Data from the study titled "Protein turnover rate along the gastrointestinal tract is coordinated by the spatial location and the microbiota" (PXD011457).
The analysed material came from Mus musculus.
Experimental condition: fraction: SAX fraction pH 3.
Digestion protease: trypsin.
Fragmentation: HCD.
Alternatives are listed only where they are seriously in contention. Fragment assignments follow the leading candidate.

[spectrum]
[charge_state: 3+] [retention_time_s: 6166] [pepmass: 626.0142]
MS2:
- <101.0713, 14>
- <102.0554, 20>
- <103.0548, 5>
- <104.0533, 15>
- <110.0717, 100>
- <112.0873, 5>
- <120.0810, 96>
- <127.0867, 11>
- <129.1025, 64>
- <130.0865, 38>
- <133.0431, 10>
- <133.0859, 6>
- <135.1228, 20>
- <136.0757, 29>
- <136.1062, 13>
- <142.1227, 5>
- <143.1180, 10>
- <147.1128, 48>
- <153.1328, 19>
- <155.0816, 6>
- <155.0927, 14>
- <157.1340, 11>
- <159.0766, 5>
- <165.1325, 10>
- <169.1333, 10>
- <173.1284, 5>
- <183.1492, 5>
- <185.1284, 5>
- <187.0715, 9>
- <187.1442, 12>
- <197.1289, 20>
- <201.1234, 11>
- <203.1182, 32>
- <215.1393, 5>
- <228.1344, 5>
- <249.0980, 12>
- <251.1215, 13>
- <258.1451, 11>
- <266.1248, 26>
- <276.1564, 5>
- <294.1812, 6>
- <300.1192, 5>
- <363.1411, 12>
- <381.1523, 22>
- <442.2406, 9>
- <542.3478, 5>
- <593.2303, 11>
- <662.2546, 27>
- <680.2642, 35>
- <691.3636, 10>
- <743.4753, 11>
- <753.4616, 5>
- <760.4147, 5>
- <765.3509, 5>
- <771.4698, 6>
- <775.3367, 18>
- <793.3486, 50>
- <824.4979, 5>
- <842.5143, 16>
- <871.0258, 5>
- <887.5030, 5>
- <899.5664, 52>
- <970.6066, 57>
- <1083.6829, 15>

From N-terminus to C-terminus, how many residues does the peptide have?
Residue count: 17.

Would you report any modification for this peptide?
No, there is none to report.

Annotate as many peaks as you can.
101.0713	imm Q
102.0554	imm E
110.0717	imm H
112.0873	imm R-NH3
129.1025	y1-H2O+
130.0865	y1-NH3+
147.1128	y1+
157.1340	internal-IA-CO
173.1284	internal-SL-CO
185.1284	internal-IA
201.1234	internal-SL
228.1344	internal-AGV
249.0980	b2-NH3+
258.1451	y2-H2O+
266.1248	b2+
276.1564	y2+
300.1192	internal-PDS
363.1411	b3-H2O+
381.1523	b3+
542.3478	y10++
593.2303	b5+
662.2546	b6-H2O+
680.2642	b6+
743.4753	y6+
765.3509	a7+
775.3367	b7-H2O+
793.3486	b7+
899.5664	y8+
970.6066	y9+
1083.6829	y10+

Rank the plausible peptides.
HQDPDSLIAGVIRVVEK (secure)

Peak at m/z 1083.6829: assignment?
Ion: y10+. m/z: 1083.6829. Corresponds to the last 10 residues (IAGVIRVVEK), charge 1+.

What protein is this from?
TBC1 domain family member 17 (Tbc1d17, Q8BYH7), residues 24 to 40.